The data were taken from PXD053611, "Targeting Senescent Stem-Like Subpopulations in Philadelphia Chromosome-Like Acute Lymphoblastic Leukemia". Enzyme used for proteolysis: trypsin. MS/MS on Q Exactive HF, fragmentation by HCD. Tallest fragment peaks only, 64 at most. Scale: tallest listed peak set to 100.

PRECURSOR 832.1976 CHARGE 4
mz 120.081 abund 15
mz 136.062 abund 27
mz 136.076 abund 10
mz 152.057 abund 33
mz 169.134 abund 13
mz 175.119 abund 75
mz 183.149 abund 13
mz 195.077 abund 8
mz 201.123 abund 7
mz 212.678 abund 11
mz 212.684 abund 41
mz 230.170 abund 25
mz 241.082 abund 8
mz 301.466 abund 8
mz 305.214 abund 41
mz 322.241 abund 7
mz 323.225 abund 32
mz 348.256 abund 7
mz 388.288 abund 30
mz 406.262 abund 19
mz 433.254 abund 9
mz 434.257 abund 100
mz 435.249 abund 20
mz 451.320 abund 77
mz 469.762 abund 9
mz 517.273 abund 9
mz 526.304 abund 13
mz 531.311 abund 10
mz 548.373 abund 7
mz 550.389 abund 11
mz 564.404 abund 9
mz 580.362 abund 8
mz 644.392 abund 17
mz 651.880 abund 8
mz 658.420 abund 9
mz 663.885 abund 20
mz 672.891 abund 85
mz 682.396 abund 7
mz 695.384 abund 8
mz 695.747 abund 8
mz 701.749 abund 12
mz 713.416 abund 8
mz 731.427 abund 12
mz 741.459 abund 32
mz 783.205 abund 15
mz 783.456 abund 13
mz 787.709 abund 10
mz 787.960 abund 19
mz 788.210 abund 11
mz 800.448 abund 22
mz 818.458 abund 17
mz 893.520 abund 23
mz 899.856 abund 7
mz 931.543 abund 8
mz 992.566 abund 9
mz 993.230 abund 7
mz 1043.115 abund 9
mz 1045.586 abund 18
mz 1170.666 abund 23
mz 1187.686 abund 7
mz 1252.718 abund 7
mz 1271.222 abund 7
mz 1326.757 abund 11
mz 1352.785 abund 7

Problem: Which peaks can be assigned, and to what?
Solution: 434.257 (b1), 672.891 (y12-H3PO4²⁺), 175.119 (y1), 305.214 (intact tag), 893.520 (b11-H3PO4²⁺), 800.448 (b5-H2O), 435.249 (y7²⁺), 406.262 (a1), 1045.586 (b7), 644.392 (b3), 818.458 (b5), 526.304 (y9-H3PO4²⁺), 731.427 (b4), 531.311 (b2), 469.762 (y8-H3PO4²⁺), 658.420 (int PQK[TMTpro]), 517.273 (y4), 713.416 (b4-H2O), 695.384 (int PVRVQD), 931.543 (b6)

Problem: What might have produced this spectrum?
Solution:
#1 [TMTpro]-EPLSSINPQK[TMTpro]T[Phospho]PPVLS[Phospho]PVRVQDR, 99%

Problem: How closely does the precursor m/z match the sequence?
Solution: The theoretical m/z is 832.1946, which gives an error of +3.6 ppm.

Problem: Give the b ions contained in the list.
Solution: b1, b2, b3, b4, b5, b6 and b7.

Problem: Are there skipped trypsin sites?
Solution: 2, namely after K10 and R19.

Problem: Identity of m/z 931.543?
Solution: m/z 931.543 is identified as b6, representing the first 6 residues (EPLSSI), charge 1+.